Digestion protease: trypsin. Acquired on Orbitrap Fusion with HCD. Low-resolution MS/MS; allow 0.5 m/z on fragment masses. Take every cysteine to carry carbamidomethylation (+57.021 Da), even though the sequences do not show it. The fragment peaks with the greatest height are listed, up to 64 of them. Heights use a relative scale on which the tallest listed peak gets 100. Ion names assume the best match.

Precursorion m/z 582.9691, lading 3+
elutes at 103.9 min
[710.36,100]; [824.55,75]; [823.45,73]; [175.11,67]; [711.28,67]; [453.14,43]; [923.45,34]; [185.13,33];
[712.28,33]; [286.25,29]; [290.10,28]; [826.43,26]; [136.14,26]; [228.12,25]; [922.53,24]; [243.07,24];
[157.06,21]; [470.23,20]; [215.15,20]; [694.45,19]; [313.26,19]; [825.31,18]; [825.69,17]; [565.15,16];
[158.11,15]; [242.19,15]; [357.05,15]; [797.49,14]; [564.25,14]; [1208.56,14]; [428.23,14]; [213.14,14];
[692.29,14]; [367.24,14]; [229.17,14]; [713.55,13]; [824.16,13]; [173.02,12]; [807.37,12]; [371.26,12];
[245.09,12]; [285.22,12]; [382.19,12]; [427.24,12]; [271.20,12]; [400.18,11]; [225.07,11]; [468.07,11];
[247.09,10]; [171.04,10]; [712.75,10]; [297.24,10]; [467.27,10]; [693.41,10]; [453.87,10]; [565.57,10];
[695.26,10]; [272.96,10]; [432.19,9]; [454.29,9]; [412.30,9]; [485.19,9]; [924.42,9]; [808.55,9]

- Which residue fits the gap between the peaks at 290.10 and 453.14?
  The gap equals 163.04 and corresponds to tyrosine (Y), which has a residue mass of 163.06.

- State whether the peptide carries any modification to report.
  No, none to report.

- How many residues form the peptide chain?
  Peptide length = 16 residues.

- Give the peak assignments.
  y1 at 175.11, y2 at 290.10, y3 at 453.14, y5 at 710.36, y6 at 823.45, y6(2+) at 412.30, y7 at 922.53, b3 at 228.12, b5 at 427.24, b8(2+) at 357.05, y1-H2O at 157.06, y4-NH3 at 564.25, y5-H2O at 692.29, b10-H2O(2+) at 453.87, imm. Y at 136.14

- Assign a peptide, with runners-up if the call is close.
  GGLQAIDGLVIEQYDR - 0.99

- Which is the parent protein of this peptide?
  Branched-chain-amino-acid transaminase (AB1Y20_015676, A0AB34K0Y0), residues 175 to 190.